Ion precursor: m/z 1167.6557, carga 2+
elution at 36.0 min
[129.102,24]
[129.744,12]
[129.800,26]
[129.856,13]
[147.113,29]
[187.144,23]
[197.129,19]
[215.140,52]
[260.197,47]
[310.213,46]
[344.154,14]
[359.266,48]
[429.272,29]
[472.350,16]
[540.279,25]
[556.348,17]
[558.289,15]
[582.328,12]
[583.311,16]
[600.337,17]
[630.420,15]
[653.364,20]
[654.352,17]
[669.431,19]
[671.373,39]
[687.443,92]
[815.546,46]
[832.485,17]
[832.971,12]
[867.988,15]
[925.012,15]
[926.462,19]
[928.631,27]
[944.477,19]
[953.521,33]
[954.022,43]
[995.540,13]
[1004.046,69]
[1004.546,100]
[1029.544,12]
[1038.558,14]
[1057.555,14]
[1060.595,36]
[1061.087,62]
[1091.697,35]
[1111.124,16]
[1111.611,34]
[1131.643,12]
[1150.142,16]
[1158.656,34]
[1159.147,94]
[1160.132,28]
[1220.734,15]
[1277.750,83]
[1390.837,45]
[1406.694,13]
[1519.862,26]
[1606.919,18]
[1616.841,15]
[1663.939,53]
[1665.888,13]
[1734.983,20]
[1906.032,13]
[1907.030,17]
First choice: ITITGNAGSELGEYLKGGTIVIK
Certainty: 0.99
Alternative assignments: none found
Modifications: none | Theoretical neutral mass: 2333.2842 Da | Precursor mass error: +5.4 ppm | Explained intensity: 82% | Protein: Tungsten-containing formylmethanofuran dehydrogenase 2 subunit C (fwdC, P0CW43) | Protein positions: 149-171 | Species: Methanococcus maripaludis | Order taken from the database: G18-T19
Fragment annotation: 129.102 -> y_1-H2O+, 147.113 -> y_1+, 187.144 -> a_2+, 197.129 -> b_2-H2O+, 215.140 -> b_2+, 260.197 -> y_2+, 310.213 -> b_3-H2O+, 359.266 -> y_3+, 429.272 -> b_4+, 472.350 -> y_4+, 582.328 -> b_6-H2O+, 583.311 -> b_6-NH3+, 600.337 -> b_6+, 630.420 -> y_6+, 653.364 -> b_7-H2O+, 654.352 -> b_7-NH3+, 669.431 -> y_7-H2O+, 671.373 -> b_7+, 687.443 -> y_7+, 815.546 -> y_8+, 867.988 -> y_17++, 925.012 -> y_18++, 926.462 -> b_10-H2O+, 928.631 -> y_9+, 944.477 -> b_10+, 953.521 -> y_19++, 954.022 -> y_19++ 13C, 995.540 -> y_20-NH3++, 1004.046 -> y_20++, 1004.546 -> y_20++ 13C, 1029.544 -> b_21-NH3++, 1057.555 -> b_11+, 1060.595 -> y_21++, 1091.697 -> y_10+, 1111.124 -> y_22++, 1158.656 -> parent-H2O++, 1159.147 -> parent-NH3++, 1220.734 -> y_11+, 1277.750 -> y_12+, 1390.837 -> y_13+, 1406.694 -> b_14+, 1519.862 -> y_14+, 1606.919 -> y_15+, 1663.939 -> y_16+, 1734.983 -> y_17+, 1906.032 -> y_19+, 1907.030 -> y_19+ 13C

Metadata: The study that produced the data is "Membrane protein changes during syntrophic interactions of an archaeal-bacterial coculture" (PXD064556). The study's record names Nitratidesulfovibrio vulgaris str. Hildenborough and Methanococcus maripaludis S2. The sample: treatment: monoculture; material: whole cells; medium: CCMA medium, anaerobic, 37 °C; time: stationary phase. Proteolytic enzyme: trypsin. Fragmentation by HCD; spectra measured on Orbitrap Exploris 480.